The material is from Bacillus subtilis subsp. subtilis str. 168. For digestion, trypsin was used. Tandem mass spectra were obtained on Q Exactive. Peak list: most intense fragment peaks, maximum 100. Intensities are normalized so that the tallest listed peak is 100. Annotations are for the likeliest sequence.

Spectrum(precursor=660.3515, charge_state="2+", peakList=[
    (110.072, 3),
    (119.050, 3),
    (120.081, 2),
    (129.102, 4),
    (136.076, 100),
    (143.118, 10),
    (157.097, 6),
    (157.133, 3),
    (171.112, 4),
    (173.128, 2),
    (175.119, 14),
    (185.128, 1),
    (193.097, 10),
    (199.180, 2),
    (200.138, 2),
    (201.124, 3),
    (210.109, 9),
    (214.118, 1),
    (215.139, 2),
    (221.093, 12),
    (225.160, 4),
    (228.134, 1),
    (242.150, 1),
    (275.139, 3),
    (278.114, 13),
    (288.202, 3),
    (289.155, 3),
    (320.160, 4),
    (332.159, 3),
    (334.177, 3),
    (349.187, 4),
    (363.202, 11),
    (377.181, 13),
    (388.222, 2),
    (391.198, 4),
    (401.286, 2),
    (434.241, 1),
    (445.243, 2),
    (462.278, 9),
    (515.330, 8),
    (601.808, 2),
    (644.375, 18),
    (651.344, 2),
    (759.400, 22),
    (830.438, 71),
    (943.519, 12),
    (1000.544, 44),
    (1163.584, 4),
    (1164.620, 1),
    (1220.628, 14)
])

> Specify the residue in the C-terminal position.
The residue is arginine (R).

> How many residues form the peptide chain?
12 residues.

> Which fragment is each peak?
175.12 y1 +R, 288.20 y2 +I, 401.29 y3 +L, 515.33 y4 +N, 644.38 y5 +E, 759.40 y6 +D, 830.44 y7 +A, 943.52 y8 +I, 1000.54 y9 +G, 1220.63 y11 +GY, 157.10 b2 +VG, 320.16 b3 +Y, 377.18 b4 +G, 601.81 y11-H2O++, 129.10 a2, 349.19 a4, 651.34 prec-H2O++, 143.12 internal-GI-CO, 157.13 internal-IA-CO, 171.11 internal-GI, 185.13 internal-IA, 193.10 internal-GY-CO, 200.14 internal-NL-CO, 221.09 internal-GY, 228.13 internal-NL, 242.15 internal-GIA, 278.11 internal-GYG, 334.18 internal-YGI, 391.20 internal-GYGI, 136.08 Imm-Y

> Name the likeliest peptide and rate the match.
VGYGIADENLIR, secure

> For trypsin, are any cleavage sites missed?
No site was missed.

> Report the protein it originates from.
Histidinol-phosphate aminotransferase (hisC, P17731), residues 232 to 243.

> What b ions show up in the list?
b2, b3 and b4.